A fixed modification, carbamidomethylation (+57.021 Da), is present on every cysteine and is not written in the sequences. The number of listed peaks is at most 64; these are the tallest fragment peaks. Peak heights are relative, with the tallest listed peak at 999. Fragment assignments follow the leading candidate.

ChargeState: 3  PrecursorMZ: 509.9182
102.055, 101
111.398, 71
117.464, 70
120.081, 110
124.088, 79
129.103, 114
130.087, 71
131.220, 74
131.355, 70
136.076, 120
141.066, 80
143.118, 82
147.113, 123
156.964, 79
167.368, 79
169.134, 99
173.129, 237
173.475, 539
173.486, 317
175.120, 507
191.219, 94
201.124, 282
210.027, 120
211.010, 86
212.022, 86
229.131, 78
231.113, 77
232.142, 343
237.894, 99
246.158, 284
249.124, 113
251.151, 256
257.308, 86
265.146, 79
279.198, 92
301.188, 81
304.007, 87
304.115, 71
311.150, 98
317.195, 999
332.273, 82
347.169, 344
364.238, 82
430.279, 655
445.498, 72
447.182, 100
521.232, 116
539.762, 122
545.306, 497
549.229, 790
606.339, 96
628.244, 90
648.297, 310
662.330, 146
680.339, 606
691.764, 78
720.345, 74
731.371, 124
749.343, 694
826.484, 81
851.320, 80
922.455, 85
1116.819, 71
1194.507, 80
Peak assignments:
175.120,y1+ +R
232.142,y2+ +G
347.169,y3+ +N(deam)
549.229,y5+ +SD
648.297,y6+ +V
749.343,y7+ +T
251.151,b2+ +LH
364.238,b3+ +L
680.339,b6+ +DNS
662.330,b6-H2O+
Best hit: LHLDNSVTVSDN(deam)GR (firm, 99%)
PTMs: deamidation on N12
Chemical formula: C62H102N20O25
Precursor mass error: +0.2 ppm
Cleavages seen: 9 of 13
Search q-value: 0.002
Protein match: DNA gyrase subunit B (gyrB, Q72G57)
Location: 66-79
Species: Nitratidesulfovibrio vulgaris

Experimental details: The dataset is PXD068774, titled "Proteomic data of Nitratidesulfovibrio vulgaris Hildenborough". Source organism: Nitratidesulfovibrio vulgaris str. Hildenborough. The sample: strain: Hildenborough DSM 644; material: whole cell pellet; treatment: no sulfamethoxazole; dose: 0 µM; medium: hydrogen, acetate, sulfate; time: day 31, late stationary phase; extract: tryptic digest of crude extract. The peptides result from digestion with trypsin. Which instrument and fragmentation? Orbitrap Fusion and HCD.